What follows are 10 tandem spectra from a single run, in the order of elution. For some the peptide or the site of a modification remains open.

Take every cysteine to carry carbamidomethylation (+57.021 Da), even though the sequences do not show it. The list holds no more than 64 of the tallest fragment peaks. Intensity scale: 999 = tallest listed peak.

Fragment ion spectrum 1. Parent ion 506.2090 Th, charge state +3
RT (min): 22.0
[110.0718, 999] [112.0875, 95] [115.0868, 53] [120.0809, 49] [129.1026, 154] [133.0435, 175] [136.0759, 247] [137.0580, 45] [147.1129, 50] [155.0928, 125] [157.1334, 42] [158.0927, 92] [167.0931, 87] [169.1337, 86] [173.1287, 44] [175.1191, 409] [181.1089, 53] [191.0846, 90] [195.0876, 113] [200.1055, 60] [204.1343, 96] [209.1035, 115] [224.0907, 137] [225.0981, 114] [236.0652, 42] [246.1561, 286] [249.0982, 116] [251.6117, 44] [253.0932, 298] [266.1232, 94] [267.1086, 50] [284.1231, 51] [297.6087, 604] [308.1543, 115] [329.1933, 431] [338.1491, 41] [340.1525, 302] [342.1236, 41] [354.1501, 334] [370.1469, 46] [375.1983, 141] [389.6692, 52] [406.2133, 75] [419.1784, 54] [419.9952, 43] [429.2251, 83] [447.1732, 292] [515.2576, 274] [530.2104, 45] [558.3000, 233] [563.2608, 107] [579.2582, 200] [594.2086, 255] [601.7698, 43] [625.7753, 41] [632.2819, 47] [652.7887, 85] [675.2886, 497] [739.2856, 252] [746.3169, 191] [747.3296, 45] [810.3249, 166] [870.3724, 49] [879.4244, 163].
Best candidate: DHGHM(+15.99)LACGM(+15.99)EAR
Confidence: near certain, 99%
Ion assignments:
[110.0718, 999] [Imm-H] [112.0875, 95] [Imm-R-NH3] [115.0868, 53] [?] [120.0809, 49] [?] [129.1026, 154] [?] [133.0435, 175] [Imm-C(cam)] [136.0759, 247] [?] [137.0580, 45] [?] [147.1129, 50] [?] [155.0928, 125] [?] [157.1334, 42] [?] [158.0927, 92] [y1-NH3+] [167.0931, 87] [HG-CO internal] [169.1337, 86] [?] [173.1287, 44] [?] [175.1191, 409] [y1+] [181.1089, 53] [?] [191.0846, 90] [?] [195.0876, 113] [HG internal] [200.1055, 60] [?] [204.1343, 96] [?] [209.1035, 115] [?] [224.0907, 137] [b4++] [225.0981, 114] [a2+] [236.0652, 42] [?] [246.1561, 286] [y2+] [249.0982, 116] [?] [251.6117, 44] [?] [253.0932, 298] [b2+] [266.1232, 94] [?] [267.1086, 50] [?] [284.1231, 51] [?] [297.6087, 604] [b5++] [308.1543, 115] [?] [329.1933, 431] [?] [338.1491, 41] [y6-CH4SO++] [340.1525, 302] [?] [342.1236, 41] [GHM(+15.99) internal] [354.1501, 334] [b6++] [370.1469, 46] [y6++] [375.1983, 141] [y3+] [389.6692, 52] [b7++] [406.2133, 75] [?] [419.1784, 54] [a4+] [419.9952, 43] [?] [429.2251, 83] [?] [447.1732, 292] [b4+] [515.2576, 274] [y5-CH4SO+] [530.2104, 45] [b5-CH4SO+] [558.3000, 233] [?] [563.2608, 107] [?] [579.2582, 200] [y5+] [594.2086, 255] [b5+] [601.7698, 43] [?] [625.7753, 41] [?] [632.2819, 47] [?] [652.7887, 85] [?] [675.2886, 497] [y6-CH4SO+] [739.2856, 252] [y6+] [746.3169, 191] [?] [747.3296, 45] [?] [810.3249, 166] [y7+] [870.3724, 49] [?] [879.4244, 163] [?].

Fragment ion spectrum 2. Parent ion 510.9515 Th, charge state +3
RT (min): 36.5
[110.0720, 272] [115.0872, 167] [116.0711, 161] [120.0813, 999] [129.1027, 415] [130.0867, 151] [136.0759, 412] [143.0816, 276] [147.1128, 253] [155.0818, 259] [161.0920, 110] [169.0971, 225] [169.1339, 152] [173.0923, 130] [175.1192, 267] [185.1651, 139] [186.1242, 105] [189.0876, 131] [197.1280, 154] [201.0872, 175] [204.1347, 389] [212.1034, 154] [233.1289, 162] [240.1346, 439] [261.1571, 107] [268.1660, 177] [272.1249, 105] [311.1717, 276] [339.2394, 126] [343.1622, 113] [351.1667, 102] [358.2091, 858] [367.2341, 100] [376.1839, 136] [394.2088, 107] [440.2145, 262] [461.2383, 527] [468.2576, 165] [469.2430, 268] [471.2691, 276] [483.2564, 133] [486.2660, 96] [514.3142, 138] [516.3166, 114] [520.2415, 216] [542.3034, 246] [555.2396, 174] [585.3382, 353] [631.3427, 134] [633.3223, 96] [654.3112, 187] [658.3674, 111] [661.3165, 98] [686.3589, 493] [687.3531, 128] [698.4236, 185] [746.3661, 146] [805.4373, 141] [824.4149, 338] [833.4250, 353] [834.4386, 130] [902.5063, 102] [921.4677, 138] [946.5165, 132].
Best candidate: RVSQASGFLVQPNK
Confidence: near certain, 99%
Ion assignments:
[110.0720, 272] [?] [115.0872, 167] [?] [116.0711, 161] [?] [120.0813, 999] [Imm-F] [129.1027, 415] [y1-H2O+] [130.0867, 151] [y1-NH3+] [136.0759, 412] [?] [143.0816, 276] [?] [147.1128, 253] [y1+] [155.0818, 259] [?] [161.0920, 110] [?] [169.0971, 225] [?] [169.1339, 152] [?] [173.0923, 130] [?] [175.1192, 267] [?] [185.1651, 139] [?] [186.1242, 105] [?] [189.0876, 131] [?] [197.1280, 154] [?] [201.0872, 175] [?] [204.1347, 389] [?] [212.1034, 154] [?] [233.1289, 162] [?] [240.1346, 439] [?] [261.1571, 107] [y2+] [268.1660, 177] [?] [272.1249, 105] [?] [311.1717, 276] [?] [339.2394, 126] [?] [343.1622, 113] [?] [351.1667, 102] [?] [358.2091, 858] [y3+] [367.2341, 100] [?] [376.1839, 136] [?] [394.2088, 107] [?] [440.2145, 262] [?] [461.2383, 527] [?] [468.2576, 165] [y4-H2O+] [469.2430, 268] [y4-NH3+] [471.2691, 276] [b4+] [483.2564, 133] [?] [486.2660, 96] [y4+] [514.3142, 138] [a5+] [516.3166, 114] [?] [520.2415, 216] [?] [542.3034, 246] [b5+] [555.2396, 174] [?] [585.3382, 353] [y5+] [631.3427, 134] [?] [633.3223, 96] [?] [654.3112, 187] [?] [658.3674, 111] [a7+] [661.3165, 98] [?] [686.3589, 493] [b7+] [687.3531, 128] [?] [698.4236, 185] [y6+] [746.3661, 146] [?] [805.4373, 141] [a8+] [824.4149, 338] [?] [833.4250, 353] [b8+] [834.4386, 130] [?] [902.5063, 102] [y8+] [921.4677, 138] [?] [946.5165, 132] [b9+].

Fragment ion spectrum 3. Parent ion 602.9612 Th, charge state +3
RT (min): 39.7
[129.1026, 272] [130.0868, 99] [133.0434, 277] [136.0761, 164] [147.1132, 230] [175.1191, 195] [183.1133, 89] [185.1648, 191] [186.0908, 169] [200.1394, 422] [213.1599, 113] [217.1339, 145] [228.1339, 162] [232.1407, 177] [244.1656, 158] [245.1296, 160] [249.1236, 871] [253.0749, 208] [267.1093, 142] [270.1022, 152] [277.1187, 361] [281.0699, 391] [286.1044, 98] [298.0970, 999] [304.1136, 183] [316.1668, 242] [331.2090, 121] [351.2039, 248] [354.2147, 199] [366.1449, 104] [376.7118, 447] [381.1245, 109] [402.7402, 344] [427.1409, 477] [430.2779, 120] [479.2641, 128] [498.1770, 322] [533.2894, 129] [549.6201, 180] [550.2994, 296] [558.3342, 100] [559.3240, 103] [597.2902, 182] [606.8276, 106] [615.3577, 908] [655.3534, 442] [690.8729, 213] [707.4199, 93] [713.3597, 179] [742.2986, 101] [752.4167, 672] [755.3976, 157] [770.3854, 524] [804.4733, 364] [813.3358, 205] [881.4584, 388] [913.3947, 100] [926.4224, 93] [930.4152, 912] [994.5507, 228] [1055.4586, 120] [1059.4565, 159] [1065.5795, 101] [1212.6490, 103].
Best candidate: CHEAPFALEHGQVVGR
Confidence: near certain, 99%
Ion assignments:
[129.1026, 272] [?] [130.0868, 99] [?] [133.0434, 277] [a1+] [136.0761, 164] [?] [147.1132, 230] [?] [175.1191, 195] [y1+] [183.1133, 89] [?] [185.1648, 191] [?] [186.0908, 169] [?] [200.1394, 422] [QV-CO internal] [213.1599, 113] [?] [217.1339, 145] [PF-CO internal] [228.1339, 162] [QV internal] [232.1407, 177] [y2+] [244.1656, 158] [?] [245.1296, 160] [PF internal] [249.1236, 871] [?] [253.0749, 208] [?] [267.1093, 142] [HE internal] [270.1022, 152] [a2+] [277.1187, 361] [?] [281.0699, 391] [?] [286.1044, 98] [?] [298.0970, 999] [b2+] [304.1136, 183] [?] [316.1668, 242] [APF internal] [331.2090, 121] [y3+] [351.2039, 248] [?] [354.2147, 199] [?] [366.1449, 104] [?] [376.7118, 447] [y7++] [381.1245, 109] [?] [402.7402, 344] [?] [427.1409, 477] [b3+] [430.2779, 120] [y4+] [479.2641, 128] [?] [498.1770, 322] [b4+] [533.2894, 129] [y10++] [549.6201, 180] [y15+++] [550.2994, 296] [?] [558.3342, 100] [y5+] [559.3240, 103] [?] [597.2902, 182] [precursor-NH3+++] [606.8276, 106] [y11++] [615.3577, 908] [y6+] [655.3534, 442] [y12++] [690.8729, 213] [y13++] [707.4199, 93] [?] [713.3597, 179] [?] [742.2986, 101] [b6+] [752.4167, 672] [y7+] [755.3976, 157] [y14++] [770.3854, 524] [?] [804.4733, 364] [?] [813.3358, 205] [b7+] [881.4584, 388] [y8+] [913.3947, 100] [?] [926.4224, 93] [b8+] [930.4152, 912] [?] [994.5507, 228] [y9+] [1055.4586, 120] [b9+] [1059.4565, 159] [?] [1065.5795, 101] [y10+] [1212.6490, 103] [y11+].
Probable co-eluting peptide: FECGYAQGFK (2+, m/z 603.77): y1+ 147.1132, b2+ 277.1187, y3+ 351.2039, y4+ 479.2641, y5+ 550.2994, y6+ 713.3597, y7+ 770.3854, y8+ 930.4152, y9+ 1059.4565

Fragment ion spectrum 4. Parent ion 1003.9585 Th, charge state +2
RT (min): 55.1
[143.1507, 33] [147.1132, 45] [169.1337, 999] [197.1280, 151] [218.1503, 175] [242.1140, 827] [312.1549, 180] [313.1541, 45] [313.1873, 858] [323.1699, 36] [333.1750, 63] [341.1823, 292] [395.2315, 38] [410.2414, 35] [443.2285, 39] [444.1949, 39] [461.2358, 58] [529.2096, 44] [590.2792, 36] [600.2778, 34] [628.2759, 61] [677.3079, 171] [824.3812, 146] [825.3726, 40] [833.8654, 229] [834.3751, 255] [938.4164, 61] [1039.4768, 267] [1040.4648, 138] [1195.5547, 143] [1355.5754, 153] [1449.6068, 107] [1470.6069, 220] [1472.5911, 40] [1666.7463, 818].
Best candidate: SGPVPVDCGVTNFSEQDAK
Confidence: near certain, 99%
Ion assignments:
[143.1507, 33] [?] [147.1132, 45] [y1+] [169.1337, 999] [PV-CO internal] [197.1280, 151] [PV internal] [218.1503, 175] [y2+] [242.1140, 827] [b3+] [312.1549, 180] [PVD internal] [313.1541, 45] [?] [313.1873, 858] [a4+] [323.1699, 36] [b4-H2O+] [333.1750, 63] [y3+] [341.1823, 292] [b4+] [395.2315, 38] [?] [410.2414, 35] [?] [443.2285, 39] [y4-H2O+] [444.1949, 39] [?] [461.2358, 58] [y4+] [529.2096, 44] [PVDCG internal] [590.2792, 36] [y5+] [600.2778, 34] [?] [628.2759, 61] [PVDCGV internal] [677.3079, 171] [y6+] [824.3812, 146] [y7+] [825.3726, 40] [y15-NH3++] [833.8654, 229] [y15++] [834.3751, 255] [?] [938.4164, 61] [y8+] [1039.4768, 267] [y9+] [1040.4648, 138] [?] [1195.5547, 143] [y11+] [1355.5754, 153] [y12+] [1449.6068, 107] [?] [1470.6069, 220] [y13+] [1472.5911, 40] [?] [1666.7463, 818] [y15+].

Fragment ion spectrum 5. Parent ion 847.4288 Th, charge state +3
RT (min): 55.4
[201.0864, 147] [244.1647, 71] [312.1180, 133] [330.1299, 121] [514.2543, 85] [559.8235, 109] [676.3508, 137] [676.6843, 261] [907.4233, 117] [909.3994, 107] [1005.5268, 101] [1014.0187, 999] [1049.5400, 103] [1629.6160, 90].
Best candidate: EAELAPPSEAGPASDAPIPNPRPTR
Confidence: toss-up, 60%
Not ruled out: none of these, toss-up, 40%
Ion assignments:
[201.0864, 147] [b2+] [244.1647, 71] [?] [312.1180, 133] [b3-H2O+] [330.1299, 121] [b3+] [514.2543, 85] [b5+] [559.8235, 109] [y10++] [676.3508, 137] [?] [676.6843, 261] [?] [907.4233, 117] [?] [909.3994, 107] [?] [1005.5268, 101] [?] [1014.0187, 999] [y20++] [1049.5400, 103] [y21++] [1629.6160, 90] [?].

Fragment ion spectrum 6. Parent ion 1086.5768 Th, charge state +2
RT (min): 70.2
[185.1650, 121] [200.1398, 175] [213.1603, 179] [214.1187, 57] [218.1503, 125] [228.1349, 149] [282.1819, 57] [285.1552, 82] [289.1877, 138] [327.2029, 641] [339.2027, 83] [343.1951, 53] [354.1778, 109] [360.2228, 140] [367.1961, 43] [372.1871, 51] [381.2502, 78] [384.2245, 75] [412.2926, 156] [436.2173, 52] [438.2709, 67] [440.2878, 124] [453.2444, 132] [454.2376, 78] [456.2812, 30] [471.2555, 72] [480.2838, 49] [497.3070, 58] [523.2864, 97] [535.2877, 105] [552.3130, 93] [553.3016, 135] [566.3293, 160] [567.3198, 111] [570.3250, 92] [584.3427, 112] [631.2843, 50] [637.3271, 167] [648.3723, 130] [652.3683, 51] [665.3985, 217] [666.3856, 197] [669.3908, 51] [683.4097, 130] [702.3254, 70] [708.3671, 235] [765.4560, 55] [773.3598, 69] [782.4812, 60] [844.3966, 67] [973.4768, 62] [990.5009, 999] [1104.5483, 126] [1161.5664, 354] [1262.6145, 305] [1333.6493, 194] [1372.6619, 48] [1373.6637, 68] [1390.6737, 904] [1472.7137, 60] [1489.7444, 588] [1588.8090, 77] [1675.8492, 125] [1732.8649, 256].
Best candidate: IVNIGSVVGATGNPGQANYAAAK
Confidence: near certain, 99%
Ion assignments:
[185.1650, 121] [a2+] [200.1398, 175] [y2-H2O+] [213.1603, 179] [b2+] [214.1187, 57] [VN internal] [218.1503, 125] [y2+] [228.1349, 149] [NI internal] [282.1819, 57] [?] [285.1552, 82] [NIG internal] [289.1877, 138] [y3+] [327.2029, 641] [b3+] [339.2027, 83] [?] [343.1951, 53] [y4-NH3+] [354.1778, 109] [PGQA internal] [360.2228, 140] [y4+] [367.1961, 43] [?] [372.1871, 51] [NIGS internal] [381.2502, 78] [?] [384.2245, 75] [VNIG internal] [412.2926, 156] [a4+] [436.2173, 52] [?] [438.2709, 67] [?] [440.2878, 124] [b4+] [453.2444, 132] [?] [454.2376, 78] [?] [456.2812, 30] [?] [471.2555, 72] [?] [480.2838, 49] [b5-NH3+] [497.3070, 58] [b5+] [523.2864, 97] [y5+] [535.2877, 105] [?] [552.3130, 93] [?] [553.3016, 135] [?] [566.3293, 160] [b6-H2O+] [567.3198, 111] [b6-NH3+] [570.3250, 92] [?] [584.3427, 112] [b6+] [631.2843, 50] [PGQANY internal] [637.3271, 167] [y6+] [648.3723, 130] [?] [652.3683, 51] [?] [665.3985, 217] [b7-H2O+] [666.3856, 197] [b7-NH3+] [669.3908, 51] [?] [683.4097, 130] [b7+] [702.3254, 70] [?] [708.3671, 235] [y7+] [765.4560, 55] [b8-NH3+] [773.3598, 69] [?] [782.4812, 60] [b8+] [844.3966, 67] [?] [973.4768, 62] [y10-NH3+] [990.5009, 999] [y10+] [1104.5483, 126] [y11+] [1161.5664, 354] [y12+] [1262.6145, 305] [y13+] [1333.6493, 194] [y14+] [1372.6619, 48] [y15-H2O+] [1373.6637, 68] [y15-H2O+ M+1] [1390.6737, 904] [y15+] [1472.7137, 60] [y16-NH3+] [1489.7444, 588] [y16+] [1588.8090, 77] [y17+] [1675.8492, 125] [y18+] [1732.8649, 256] [y19+].

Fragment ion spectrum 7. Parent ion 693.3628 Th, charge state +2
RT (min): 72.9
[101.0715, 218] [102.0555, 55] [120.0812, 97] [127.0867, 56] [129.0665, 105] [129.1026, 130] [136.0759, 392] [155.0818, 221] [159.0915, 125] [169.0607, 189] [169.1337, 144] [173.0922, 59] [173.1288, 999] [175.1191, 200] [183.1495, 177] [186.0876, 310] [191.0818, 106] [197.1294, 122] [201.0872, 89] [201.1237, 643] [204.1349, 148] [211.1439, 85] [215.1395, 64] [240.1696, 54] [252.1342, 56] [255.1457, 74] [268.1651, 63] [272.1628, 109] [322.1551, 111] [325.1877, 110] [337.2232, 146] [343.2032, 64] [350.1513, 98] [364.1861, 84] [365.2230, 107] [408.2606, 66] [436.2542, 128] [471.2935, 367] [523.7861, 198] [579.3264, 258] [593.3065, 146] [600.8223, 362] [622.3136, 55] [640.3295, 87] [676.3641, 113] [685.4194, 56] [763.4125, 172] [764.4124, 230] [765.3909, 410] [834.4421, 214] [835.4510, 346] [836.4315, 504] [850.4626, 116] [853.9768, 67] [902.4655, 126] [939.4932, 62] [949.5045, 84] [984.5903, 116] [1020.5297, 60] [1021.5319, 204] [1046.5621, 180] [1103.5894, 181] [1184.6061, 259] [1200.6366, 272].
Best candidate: GQPGPLAADFGLSR
Confidence: near certain, 99%
Ion assignments:
[101.0715, 218] [Imm-Q] [102.0555, 55] [?] [120.0812, 97] [Imm-F] [127.0867, 56] [?] [129.0665, 105] [?] [129.1026, 130] [?] [136.0759, 392] [?] [155.0818, 221] [?] [159.0915, 125] [?] [169.0607, 189] [b2-NH3+] [169.1337, 144] [?] [173.0922, 59] [?] [173.1288, 999] [?] [175.1191, 200] [y1+] [183.1495, 177] [?] [186.0876, 310] [b2+] [191.0818, 106] [?] [197.1294, 122] [?] [201.0872, 89] [?] [201.1237, 643] [?] [204.1349, 148] [?] [211.1439, 85] [?] [215.1395, 64] [?] [240.1696, 54] [?] [252.1342, 56] [PGP internal] [255.1457, 74] [a3+] [268.1651, 63] [GPL internal] [272.1628, 109] [?] [322.1551, 111] [b4-H2O+] [325.1877, 110] [?] [337.2232, 146] [?] [343.2032, 64] [?] [350.1513, 98] [?] [364.1861, 84] [?] [365.2230, 107] [?] [408.2606, 66] [?] [436.2542, 128] [PGPLA internal] [471.2935, 367] [?] [523.7861, 198] [y10++] [579.3264, 258] [y5+] [593.3065, 146] [?] [600.8223, 362] [y12++] [622.3136, 55] [?] [640.3295, 87] [?] [676.3641, 113] [?] [685.4194, 56] [?] [763.4125, 172] [?] [764.4124, 230] [?] [765.3909, 410] [y7+] [834.4421, 214] [?] [835.4510, 346] [?] [836.4315, 504] [y8+] [850.4626, 116] [?] [853.9768, 67] [?] [902.4655, 126] [?] [939.4932, 62] [?] [949.5045, 84] [y9+] [984.5903, 116] [?] [1020.5297, 60] [?] [1021.5319, 204] [?] [1046.5621, 180] [y10+] [1103.5894, 181] [y11+] [1184.6061, 259] [?] [1200.6366, 272] [y12+].

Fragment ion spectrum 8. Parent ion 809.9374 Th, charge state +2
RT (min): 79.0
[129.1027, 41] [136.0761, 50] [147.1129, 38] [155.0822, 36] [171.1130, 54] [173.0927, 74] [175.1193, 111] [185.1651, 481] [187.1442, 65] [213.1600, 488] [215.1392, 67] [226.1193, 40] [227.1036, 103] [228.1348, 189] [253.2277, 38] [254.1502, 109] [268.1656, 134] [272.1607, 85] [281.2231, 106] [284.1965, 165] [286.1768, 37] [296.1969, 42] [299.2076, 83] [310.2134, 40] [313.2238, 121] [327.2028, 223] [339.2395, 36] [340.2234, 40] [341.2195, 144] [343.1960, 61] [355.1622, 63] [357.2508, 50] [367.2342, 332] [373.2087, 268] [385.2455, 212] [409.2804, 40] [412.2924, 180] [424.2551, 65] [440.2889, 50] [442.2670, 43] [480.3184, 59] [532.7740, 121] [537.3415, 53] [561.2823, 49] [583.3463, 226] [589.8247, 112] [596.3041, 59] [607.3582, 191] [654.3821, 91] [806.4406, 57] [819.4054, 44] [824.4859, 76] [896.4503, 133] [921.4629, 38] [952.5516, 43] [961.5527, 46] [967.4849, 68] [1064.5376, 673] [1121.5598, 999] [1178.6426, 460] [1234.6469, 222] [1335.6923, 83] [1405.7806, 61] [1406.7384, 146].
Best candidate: IVATLGPASSDFATIR
Confidence: very likely, 90%
Ion assignments:
[129.1027, 41] [?] [136.0761, 50] [?] [147.1129, 38] [?] [155.0822, 36] [GP internal] [171.1130, 54] [VA internal] [173.0927, 74] [AT internal] [175.1193, 111] [y1+] [185.1651, 481] [a2+] [187.1442, 65] [TL-CO internal] [213.1600, 488] [b2+] [215.1392, 67] [TL internal] [226.1193, 40] [GPA internal] [227.1036, 103] [?] [228.1348, 189] [?] [253.2277, 38] [?] [254.1502, 109] [VAT-H2O internal] [268.1656, 134] [LGP internal] [272.1607, 85] [VAT internal] [281.2231, 106] [?] [284.1965, 165] [b3+] [286.1768, 37] [ATL internal] [296.1969, 42] [?] [299.2076, 83] [?] [310.2134, 40] [?] [313.2238, 121] [?] [327.2028, 223] [?] [339.2395, 36] [?] [340.2234, 40] [?] [341.2195, 144] [?] [343.1960, 61] [ATLG internal] [355.1622, 63] [?] [357.2508, 50] [a4+] [367.2342, 332] [b4-H2O+] [373.2087, 268] [?] [385.2455, 212] [b4+] [409.2804, 40] [?] [412.2924, 180] [?] [424.2551, 65] [?] [440.2889, 50] [?] [442.2670, 43] [?] [480.3184, 59] [b5-H2O+] [532.7740, 121] [y10++] [537.3415, 53] [b6-H2O+] [561.2823, 49] [y11++] [583.3463, 226] [?] [589.8247, 112] [?] [596.3041, 59] [?] [607.3582, 191] [y5+] [654.3821, 91] [?] [806.4406, 57] [?] [819.4054, 44] [?] [824.4859, 76] [?] [896.4503, 133] [y8+] [921.4629, 38] [?] [952.5516, 43] [?] [961.5527, 46] [?] [967.4849, 68] [y9+] [1064.5376, 673] [y10+] [1121.5598, 999] [y11+] [1178.6426, 460] [?] [1234.6469, 222] [y12+] [1335.6923, 83] [y13+] [1405.7806, 61] [?] [1406.7384, 146] [y14+].
Probable co-eluting peptide: VLGGLPEQGLAPLPEK (2+, m/z 809.47): y1+ 147.1129, b4+ 327.2028, y3+ 373.2087, b5+ 440.2889, y5+ 583.3463, y6+ 654.3821, y8+ 824.4859, y9+ 952.5516, y11+ 1178.6426

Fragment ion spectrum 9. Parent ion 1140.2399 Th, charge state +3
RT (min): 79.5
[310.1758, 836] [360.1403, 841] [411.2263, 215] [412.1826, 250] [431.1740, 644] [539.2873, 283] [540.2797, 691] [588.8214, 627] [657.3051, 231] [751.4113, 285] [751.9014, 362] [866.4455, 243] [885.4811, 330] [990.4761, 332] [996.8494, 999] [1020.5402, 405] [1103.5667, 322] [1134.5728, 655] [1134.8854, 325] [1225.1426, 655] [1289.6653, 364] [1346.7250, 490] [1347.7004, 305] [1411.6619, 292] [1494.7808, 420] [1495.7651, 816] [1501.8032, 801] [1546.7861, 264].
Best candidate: TEEAPQADKGADVVYLTEPLDRPAALEGATYK
Confidence: very likely, 90%
Ion assignments:
[310.1758, 836] [y2+] [360.1403, 841] [b3+] [411.2263, 215] [y3+] [412.1826, 250] [PQAD internal] [431.1740, 644] [b4+] [539.2873, 283] [y5+] [540.2797, 691] [PQADK internal] [588.8214, 627] [y11++] [657.3051, 231] [?] [751.4113, 285] [y14++] [751.9014, 362] [?] [866.4455, 243] [y16++] [885.4811, 330] [?] [990.4761, 332] [?] [996.8494, 999] [?] [1020.5402, 405] [y10+] [1103.5667, 322] [?] [1134.5728, 655] [precursor-NH3+++] [1134.8854, 325] [?] [1225.1426, 655] [y23++] [1289.6653, 364] [?] [1346.7250, 490] [?] [1347.7004, 305] [?] [1411.6619, 292] [b14+] [1494.7808, 420] [y28++] [1495.7651, 816] [b29-H2O++] [1501.8032, 801] [y14+] [1546.7861, 264] [b30-NH3++].

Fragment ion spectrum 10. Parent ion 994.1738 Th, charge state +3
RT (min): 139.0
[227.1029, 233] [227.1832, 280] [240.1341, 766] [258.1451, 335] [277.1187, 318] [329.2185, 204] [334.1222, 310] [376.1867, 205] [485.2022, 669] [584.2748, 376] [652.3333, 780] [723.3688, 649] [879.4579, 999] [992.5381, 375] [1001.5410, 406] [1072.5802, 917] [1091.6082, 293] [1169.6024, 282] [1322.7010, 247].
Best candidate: GSLVTSVFTDDPEVAEELVLGVAPWHGR
Confidence: toss-up, 60%
Not ruled out: none of these, toss-up, 40%
Ion assignments:
[227.1029, 233] [PE internal] [227.1832, 280] [?] [240.1341, 766] [b3-H2O+] [258.1451, 335] [b3+] [277.1187, 318] [?] [329.2185, 204] [?] [334.1222, 310] [?] [376.1867, 205] [?] [485.2022, 669] [?] [584.2748, 376] [?] [652.3333, 780] [y5+] [723.3688, 649] [y6+] [879.4579, 999] [y8+] [992.5381, 375] [y9+] [1001.5410, 406] [?] [1072.5802, 917] [?] [1091.6082, 293] [y10+] [1169.6024, 282] [?] [1322.7010, 247] [?].

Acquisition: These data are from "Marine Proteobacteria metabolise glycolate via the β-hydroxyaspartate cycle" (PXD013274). This one is from Paracoccus denitrificans PD1222. Protease used: trypsin. Measurements were performed with Q Exactive as the instrument.